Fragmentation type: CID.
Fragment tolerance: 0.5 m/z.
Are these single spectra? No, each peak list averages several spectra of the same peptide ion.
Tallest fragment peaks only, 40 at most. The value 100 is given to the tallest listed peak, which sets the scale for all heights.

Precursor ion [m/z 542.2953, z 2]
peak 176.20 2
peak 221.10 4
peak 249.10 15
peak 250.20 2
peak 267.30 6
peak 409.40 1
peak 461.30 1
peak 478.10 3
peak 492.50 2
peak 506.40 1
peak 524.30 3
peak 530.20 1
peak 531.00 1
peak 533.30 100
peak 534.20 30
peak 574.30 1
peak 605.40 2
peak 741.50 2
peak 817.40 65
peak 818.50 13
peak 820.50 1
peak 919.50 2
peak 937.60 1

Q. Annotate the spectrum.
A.
249.10	b2-H2O
267.30	b2
478.10	y8^2
533.30	precursor-H2O^2
605.40	y5
817.40	y7
818.50	y7 isotope

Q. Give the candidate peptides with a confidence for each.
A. EHPDLFVVK
Confidence: near certain

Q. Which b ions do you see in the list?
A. b2.